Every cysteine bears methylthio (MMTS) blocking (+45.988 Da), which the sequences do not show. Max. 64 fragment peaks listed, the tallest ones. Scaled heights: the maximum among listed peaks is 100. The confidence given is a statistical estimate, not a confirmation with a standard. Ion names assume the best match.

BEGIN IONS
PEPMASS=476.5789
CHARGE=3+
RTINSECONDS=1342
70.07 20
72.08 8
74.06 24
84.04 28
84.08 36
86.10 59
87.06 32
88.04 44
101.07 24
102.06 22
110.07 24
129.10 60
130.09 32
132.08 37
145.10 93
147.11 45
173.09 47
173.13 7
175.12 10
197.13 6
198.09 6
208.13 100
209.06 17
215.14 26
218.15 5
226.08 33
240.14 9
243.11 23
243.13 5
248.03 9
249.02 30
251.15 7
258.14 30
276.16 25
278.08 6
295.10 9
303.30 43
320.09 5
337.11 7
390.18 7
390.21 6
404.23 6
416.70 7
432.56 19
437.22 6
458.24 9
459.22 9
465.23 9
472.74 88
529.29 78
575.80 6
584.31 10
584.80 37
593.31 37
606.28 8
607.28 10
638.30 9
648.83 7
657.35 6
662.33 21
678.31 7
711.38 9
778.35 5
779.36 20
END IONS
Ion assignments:
y1 +K: 147.11
y1++: 74.06
y2 +E: 276.16
y7++: 437.22
y8++ +A: 472.74
y9++ +I: 529.29
y10++ +Q: 593.31
y11++ +Q: 657.35
b2 +NQ: 243.11
y1-H2O: 129.10
y1-NH3: 130.09
y2-H2O: 258.14
y10-H2O++: 584.31
y10-NH3++: 584.80
y11-NH3++: 648.83
b2-NH3: 226.08
a1: 87.06
immonium P: 70.07
immonium E-H2O: 84.04
immonium K-NH3: 84.08
immonium L/I: 86.10
immonium Q: 101.07
immonium E: 102.06
Top hit: NQQIARPSQEEK [firm]
Theoretical neutral mass: 1426.7165 Da
Share of listed intensity explained: 51%
Cleavages seen: 7 of 11
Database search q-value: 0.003
From protein: Nuclear receptor corepressor 1 (Ncor1, Q60974)
Protein positions: 502-513
Residues whose order the peaks leave open: R6-E10

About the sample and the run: The sample comes from Mus musculus. Sample details: strain: TSGFP trophoblast stem cell line; material: trophoblast stem cells; genotype: Tbl1x-3xFlag overexpression; treatment: PD0325901; dose: 3 µM; extract: anti-FLAG co-immunoprecipitation of nuclear extract, on-bead digest; method: Q Exactive HF. enzyme=trypsin. Fragmentation was done with HCD.